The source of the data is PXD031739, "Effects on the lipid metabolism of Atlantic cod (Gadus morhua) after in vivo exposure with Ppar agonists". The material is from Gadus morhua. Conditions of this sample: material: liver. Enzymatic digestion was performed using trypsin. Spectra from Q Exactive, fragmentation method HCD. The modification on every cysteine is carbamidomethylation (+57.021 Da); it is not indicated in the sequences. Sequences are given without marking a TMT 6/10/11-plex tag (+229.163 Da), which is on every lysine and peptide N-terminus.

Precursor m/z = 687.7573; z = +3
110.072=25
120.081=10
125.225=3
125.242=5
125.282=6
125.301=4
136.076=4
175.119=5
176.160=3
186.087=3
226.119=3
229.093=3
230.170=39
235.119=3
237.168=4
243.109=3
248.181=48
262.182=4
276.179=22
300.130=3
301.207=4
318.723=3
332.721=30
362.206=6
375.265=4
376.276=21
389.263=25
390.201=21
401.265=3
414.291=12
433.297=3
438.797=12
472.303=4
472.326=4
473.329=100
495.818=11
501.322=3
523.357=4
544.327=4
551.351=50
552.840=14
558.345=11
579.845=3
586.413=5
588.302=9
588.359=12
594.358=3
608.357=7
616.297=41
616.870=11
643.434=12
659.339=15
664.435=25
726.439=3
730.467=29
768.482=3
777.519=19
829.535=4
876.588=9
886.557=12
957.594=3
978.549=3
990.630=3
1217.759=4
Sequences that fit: {"ALHILVNNAGVSGLPK": 0.99}
Formula: C88[13C]8H163N23[15N]2O24
Intensity explained: 69%
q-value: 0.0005
Organism: Gadus morhua
Order taken from the database: none
Ion assignments:
* 376.276 = y1
* 473.329 = y2
* 237.168 = y2^2
* 586.413 = y3
* 643.434 = y4
* 730.467 = y5
* 829.535 = y6
* 886.557 = y7
* 957.594 = y8
* 301.207 = b1
* 414.291 = b2
* 551.351 = b3
* 276.179 = b3^2
* 664.435 = b4
* 332.721 = b4^2
* 777.519 = b5
* 389.263 = b5^2
* 876.588 = b6
* 438.797 = b6^2
* 990.630 = b7
* 495.818 = b7^2
* 552.840 = b8^2
* 588.359 = b9^2
* 616.870 = b10^2
* 544.327 = b8-17^2
* 579.845 = b9-17^2
* 608.357 = b10-17^2
* 523.357 = a3
* 186.087 = int(NA)
* 229.093 = int(NN)
* 243.109 = int(NAG)
* 300.130 = int(NNA)
* 110.072 = imm H
* 230.170 = cleaved tag